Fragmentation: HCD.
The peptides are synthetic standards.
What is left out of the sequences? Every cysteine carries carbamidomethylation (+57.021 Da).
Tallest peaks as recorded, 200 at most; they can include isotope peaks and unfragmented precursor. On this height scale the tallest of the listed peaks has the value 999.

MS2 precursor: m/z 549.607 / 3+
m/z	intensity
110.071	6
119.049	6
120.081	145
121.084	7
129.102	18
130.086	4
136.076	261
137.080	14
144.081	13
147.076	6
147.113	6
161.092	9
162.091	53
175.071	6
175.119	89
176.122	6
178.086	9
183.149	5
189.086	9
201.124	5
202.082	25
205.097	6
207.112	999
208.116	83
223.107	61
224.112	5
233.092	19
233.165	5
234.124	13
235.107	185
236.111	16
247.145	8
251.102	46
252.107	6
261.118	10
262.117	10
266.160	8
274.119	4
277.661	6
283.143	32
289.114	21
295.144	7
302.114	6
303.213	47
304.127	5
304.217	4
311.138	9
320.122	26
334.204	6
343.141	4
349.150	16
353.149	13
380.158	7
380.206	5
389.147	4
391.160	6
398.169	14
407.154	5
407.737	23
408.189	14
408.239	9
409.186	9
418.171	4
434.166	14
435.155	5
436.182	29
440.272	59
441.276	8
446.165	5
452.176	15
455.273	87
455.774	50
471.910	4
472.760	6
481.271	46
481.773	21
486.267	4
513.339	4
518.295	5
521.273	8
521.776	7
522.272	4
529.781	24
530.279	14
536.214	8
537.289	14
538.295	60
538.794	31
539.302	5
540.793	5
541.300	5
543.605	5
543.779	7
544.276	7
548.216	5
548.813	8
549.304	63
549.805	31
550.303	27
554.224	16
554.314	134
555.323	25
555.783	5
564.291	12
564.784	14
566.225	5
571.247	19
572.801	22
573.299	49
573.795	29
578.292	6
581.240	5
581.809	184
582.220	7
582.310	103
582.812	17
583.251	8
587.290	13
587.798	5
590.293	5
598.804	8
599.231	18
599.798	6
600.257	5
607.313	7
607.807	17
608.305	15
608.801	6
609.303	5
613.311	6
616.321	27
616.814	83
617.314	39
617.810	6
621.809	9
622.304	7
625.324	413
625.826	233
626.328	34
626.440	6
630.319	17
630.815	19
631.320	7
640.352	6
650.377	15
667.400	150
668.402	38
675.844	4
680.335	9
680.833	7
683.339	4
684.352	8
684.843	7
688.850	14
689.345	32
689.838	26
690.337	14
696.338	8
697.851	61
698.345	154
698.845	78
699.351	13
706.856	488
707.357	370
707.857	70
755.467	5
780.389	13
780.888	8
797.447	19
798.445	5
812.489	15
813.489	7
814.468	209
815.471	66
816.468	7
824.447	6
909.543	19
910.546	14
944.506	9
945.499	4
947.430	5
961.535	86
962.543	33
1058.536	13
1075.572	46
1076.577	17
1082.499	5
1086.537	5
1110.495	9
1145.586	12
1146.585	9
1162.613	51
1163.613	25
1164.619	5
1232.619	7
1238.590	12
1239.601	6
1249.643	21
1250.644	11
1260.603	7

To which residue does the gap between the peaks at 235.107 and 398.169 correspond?
gap=163.062; residue=tyrosine (Y); residue mass=163.063

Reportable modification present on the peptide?
Negative.

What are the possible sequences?
1) SFYSSNFFLNHKR (confidence 99%)

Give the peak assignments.
110.071 [imm(H)], 120.081 [imm(F)], 121.084 [imm(F) M+1], 136.076 [imm(Y)], 137.080 [imm(Y) M+1], 147.076 [int SS-CO], 175.071 [int SS], 175.119 [y1], 176.122 [y1 M+1], 202.082 [int SN], 207.112 [a2], 208.116 [a2 M+1], 223.107 [int YS-CO], 224.112 [int NH-CO], 233.092 [int YS-H2O], 234.124 [int NF-CO], 235.107 [b2], 236.111 [b2 M+1], 251.102 [int YS], 252.107 [int NH], 262.117 [int NF], 266.160 [int HK], 277.661 [y4 2+], 283.143 [int FY-CO], 289.114 [int SSN], 295.144 [int FF], 303.213 [y2], 304.217 [y2 M+1], 311.138 [int FY], 334.204 [y5 2+], 349.150 [int SNF], 380.158 [b3-H2O], 380.206 [int NHK], 398.169 [b3], 407.737 [y6 2+], 408.239 [y6 2+ M+1], 409.186 [int NFF], 436.182 [int SSNF], 440.272 [y3], 441.276 [y3 M+1], 452.176 [int YSSN], 472.760 [y7-NH3 2+], 481.271 [y7 2+], 481.773 [y7 2+ M+1], 522.272 [int NFFL], 529.781 [y8-NH3 2+], 530.279 [y8-NH3 2+ M+1], 537.289 [y4-NH3], 538.295 [y8 2+], 538.794 [y8 2+ M+1], 543.605 [precursor-H2O 3+], 554.224 [b5-H2O], 554.314 [y4], 555.323 [y4 M+1], 572.801 [y9-H2O 2+], 573.299 [y9-NH3 2+], 573.795 [y9-NH3 2+ M+1], 581.809 [y9 2+], 582.310 [y9 2+ M+1], 582.812 [y9 2+ M+2], 616.321 [y10-H2O 2+], 616.814 [y10-NH3 2+], 617.314 [y10-NH3 2+ M+1], 625.324 [y10 2+], 625.826 [y10 2+ M+1], 626.328 [y10 2+ M+2], 650.377 [y5-NH3], 667.400 [y5], 668.402 [y5 M+1], 697.851 [y11-H2O 2+], 698.345 [y11-NH3 2+], 698.845 [y11-NH3 2+ M+1], 699.351 [y11-NH3 2+ M+2], 706.856 [y11 2+], 707.357 [y11 2+ M+1], 707.857 [y11 2+ M+2], 780.389 [y12 2+], 780.888 [y12 2+ M+1], 797.447 [y6-NH3], 798.445 [y6-NH3 M+1], 814.468 [y6], 815.471 [y6 M+1], 816.468 [y6 M+2], 944.506 [y7-NH3], 961.535 [y7], 962.543 [y7 M+1], 1075.572 [y8], 1076.577 [y8 M+1], 1145.586 [y9-NH3], 1146.585 [y9-NH3 M+1], 1162.613 [y9], 1163.613 [y9 M+1], 1164.619 [y9 M+2], 1232.619 [y10-NH3], 1249.643 [y10], 1250.644 [y10 M+1]